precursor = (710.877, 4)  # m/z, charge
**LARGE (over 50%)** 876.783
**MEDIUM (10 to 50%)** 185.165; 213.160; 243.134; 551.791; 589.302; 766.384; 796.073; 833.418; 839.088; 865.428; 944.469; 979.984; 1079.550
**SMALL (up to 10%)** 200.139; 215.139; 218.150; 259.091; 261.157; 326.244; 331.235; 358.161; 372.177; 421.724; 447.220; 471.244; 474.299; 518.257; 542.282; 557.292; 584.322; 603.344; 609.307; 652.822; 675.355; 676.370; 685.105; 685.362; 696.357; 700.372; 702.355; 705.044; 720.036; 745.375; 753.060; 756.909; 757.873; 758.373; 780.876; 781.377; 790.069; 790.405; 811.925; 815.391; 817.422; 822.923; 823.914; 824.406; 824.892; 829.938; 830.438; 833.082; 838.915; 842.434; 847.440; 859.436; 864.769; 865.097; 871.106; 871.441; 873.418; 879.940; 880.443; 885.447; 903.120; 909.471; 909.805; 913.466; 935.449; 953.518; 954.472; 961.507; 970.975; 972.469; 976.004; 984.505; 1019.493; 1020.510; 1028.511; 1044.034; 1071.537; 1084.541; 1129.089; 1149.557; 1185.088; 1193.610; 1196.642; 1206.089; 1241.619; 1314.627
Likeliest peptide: LVLEEVAKAENIQVSDERLDEEIAK (very strong, 99%)
Mods: none
Bond coverage: 19 of 24
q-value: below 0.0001
From protein: Trigger factor (tig, A0A3E2VFI7)
Taxon: Enterocloster citroniae
Precursor neutral mass: 2839.479 Da
Order not shown by the fragments: E17-R18, L19-E22, A24-K25
Fragment matches:
218.150 y2
331.235 y3
817.422 y7
551.791 y9++
609.307 y10++
652.822 y11++
702.355 y12++
766.384 y13++
822.923 y14++
879.940 y15++
944.469 y16++
979.984 y17++
1044.034 y18++
696.357 y18+++
1079.550 y19++
720.036 y19+++
1129.089 y20++
753.060 y20+++
1193.610 y21++
796.073 y21+++
839.088 y22+++
876.783 y23+++
909.805 y24+++
213.160 b2
326.244 b3
584.322 b5
1196.642 b11
675.355 b18+++
200.139 y2-H2O
757.873 y13-NH3++
871.441 y15-NH3++
970.975 y17-H2O++
1185.088 y21-NH3++
185.165 a2
215.139 internal LE-CO
243.134 internal LE
259.091 internal EE
358.161 internal EEV
372.177 internal LEE
471.244 internal VLEE
758.373 y13-NH3++ iso1
880.443 y15++ iso1

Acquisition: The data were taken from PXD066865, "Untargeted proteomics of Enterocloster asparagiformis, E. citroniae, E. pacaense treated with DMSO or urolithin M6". Protein cleavage by trypsin. The peptides were measured on Orbitrap Fusion.